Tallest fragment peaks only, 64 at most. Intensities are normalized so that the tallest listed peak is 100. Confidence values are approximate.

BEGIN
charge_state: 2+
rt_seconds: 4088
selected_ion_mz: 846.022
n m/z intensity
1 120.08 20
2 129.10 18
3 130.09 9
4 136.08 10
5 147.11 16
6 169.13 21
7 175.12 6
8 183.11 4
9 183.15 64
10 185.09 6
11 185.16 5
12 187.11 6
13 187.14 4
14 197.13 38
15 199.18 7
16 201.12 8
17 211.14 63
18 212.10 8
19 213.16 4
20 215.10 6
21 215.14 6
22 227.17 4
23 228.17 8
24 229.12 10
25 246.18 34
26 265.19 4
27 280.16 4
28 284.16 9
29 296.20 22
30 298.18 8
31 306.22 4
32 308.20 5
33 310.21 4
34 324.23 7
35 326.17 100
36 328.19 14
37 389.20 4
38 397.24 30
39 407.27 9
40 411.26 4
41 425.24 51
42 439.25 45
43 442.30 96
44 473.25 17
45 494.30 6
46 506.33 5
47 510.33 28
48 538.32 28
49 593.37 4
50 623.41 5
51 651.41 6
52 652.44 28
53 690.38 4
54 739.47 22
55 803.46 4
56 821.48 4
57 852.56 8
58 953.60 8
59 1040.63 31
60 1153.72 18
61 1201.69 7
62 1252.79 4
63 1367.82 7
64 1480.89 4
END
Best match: LPLDVISTLSPLPVVK
Confidence: 50%
Alternatives: LPLDVISTISPLPVVK (50%)
Observed mass: 1690.029 Da
Peak annotations, taking the likeliest candidate: int(PLD) (326.17) | y4 (442.30) | a2 (183.15) | b2 (211.14) | int(PLDV) (425.24) | b4 (439.25) | int(PV) (197.13) | y2 (246.18) | y10 (1040.63) | y6 (652.44) | a5 (510.33) | b5 (538.32) | y7 (739.47) | int(PVV) (296.20) | int(PV-28) (169.13) | y1-18 (129.10) | y11 (1153.72) | y1 (147.11) | int(LDV) (328.19) | int(LD) (229.12) | y1-17 (130.09) | int(PLPV) (407.27) | int(IS) (201.12) | int(LSP) (298.18) | y8 (852.56) | y2-18 (228.17) | y9 (953.60) | y13 (1367.82) | b3 (324.23) | int(DV) (215.10) | int(DV-28) (187.11) | b6 (651.41) | int(SP) (185.09) | int(TL) (215.14) | int(PLPVV) (506.33) | int(VI-28) (185.16) | int(PLP) (308.20) | a6 (623.41) | y14 (1480.89) | int(TL-28) (187.14) | b3-18 (306.22) | b8-18 (821.48) | int(VI) (213.16) | int(STLS) (389.20) | y12 (1252.79) | int(LPV) (310.21) | a4 (411.26) | int(LSP-18) (280.16) | int(IS-18) (183.11)

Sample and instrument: Digestion was done with trypsin. Fragment ions were generated by HCD.